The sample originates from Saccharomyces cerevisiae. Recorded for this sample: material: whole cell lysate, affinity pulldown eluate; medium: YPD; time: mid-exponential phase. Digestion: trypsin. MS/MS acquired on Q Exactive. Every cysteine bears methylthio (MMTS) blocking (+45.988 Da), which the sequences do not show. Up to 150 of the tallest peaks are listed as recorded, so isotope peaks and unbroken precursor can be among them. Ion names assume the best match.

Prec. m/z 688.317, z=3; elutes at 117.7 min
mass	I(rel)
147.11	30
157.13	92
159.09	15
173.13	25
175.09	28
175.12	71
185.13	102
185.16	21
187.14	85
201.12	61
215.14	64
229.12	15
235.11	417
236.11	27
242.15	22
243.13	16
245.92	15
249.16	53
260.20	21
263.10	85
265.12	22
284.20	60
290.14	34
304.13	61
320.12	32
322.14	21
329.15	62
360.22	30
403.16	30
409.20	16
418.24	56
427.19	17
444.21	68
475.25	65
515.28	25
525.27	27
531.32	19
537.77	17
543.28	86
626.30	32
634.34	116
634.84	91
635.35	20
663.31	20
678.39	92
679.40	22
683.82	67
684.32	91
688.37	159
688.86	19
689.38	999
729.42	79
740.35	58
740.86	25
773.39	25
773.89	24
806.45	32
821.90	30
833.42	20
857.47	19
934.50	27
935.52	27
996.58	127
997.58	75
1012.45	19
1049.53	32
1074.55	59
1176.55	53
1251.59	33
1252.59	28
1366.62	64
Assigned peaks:
175.12  y1 +R
290.14  y2 +D
418.24  y3 +K
531.32  y4 +I
678.39  y5 +F
806.45  y6 +Q
934.50  y7 +Q
1049.53  y8 +D
525.27  y8(2+)
1251.59  y10 +SD
626.30  y10(2+)
1366.62  y11 +D
683.82  y11(2+)
740.35  y12(2+) +L
821.90  y13(2+) +Y
263.10  b2 +DF
320.12  b3 +G
403.16  b4-H2O
235.11  a2
304.13  int. GTY-H2O
322.14  int. GTY
236.11  a2+i
679.40  y5+i
684.32  y11(2+)+i
1252.59  y10+i
Assignment: DFGTYLDSDDQQFIKDR
Estimated confidence: 0.99
Also possible: n/a
Modified residues: none | Molecular formula: C90H131N23O33 | Explained intensity: 32% | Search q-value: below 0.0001 | Taxon: Saccharomyces cerevisiae